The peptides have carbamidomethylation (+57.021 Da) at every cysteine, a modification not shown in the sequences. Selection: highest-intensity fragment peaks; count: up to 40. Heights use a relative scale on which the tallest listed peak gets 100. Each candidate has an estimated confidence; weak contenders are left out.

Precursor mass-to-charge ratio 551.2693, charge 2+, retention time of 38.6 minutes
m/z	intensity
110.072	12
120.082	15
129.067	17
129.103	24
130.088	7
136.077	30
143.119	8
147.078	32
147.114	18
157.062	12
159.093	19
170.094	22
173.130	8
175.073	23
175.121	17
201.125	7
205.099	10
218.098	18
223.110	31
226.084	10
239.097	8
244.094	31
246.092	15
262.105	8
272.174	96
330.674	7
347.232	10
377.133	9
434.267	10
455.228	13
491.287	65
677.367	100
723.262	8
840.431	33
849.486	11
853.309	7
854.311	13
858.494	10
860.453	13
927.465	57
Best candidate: SSSYWGSTVK
Confidence in the match: 99%
Could also be: none
Mods: none | Chemical formula: C49H72N12O17 | Error: +9.3 ppm | Organism: Homo sapiens | Residues the ladder does not order: T8-V9
Fragment annotation: y1 = 147.114, y3 = 347.232, y4 = 434.267, y5 = 491.287, y6 = 677.367, y7 = 840.431, y8 = 927.465, b2 = 175.073, b3 = 262.105, y1-H2O = 129.103, y1-NH3 = 130.088, y6-NH3++ = 330.674, y8-H2O++ = 455.228, b2-H2O = 157.062, b3-H2O = 244.094, a2 = 147.078, internal TV-CO = 173.130, internal TV = 201.125, immonium Y = 136.077, immonium W = 159.093

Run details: This sample is of Homo sapiens origin. The fragmentation method was HCD.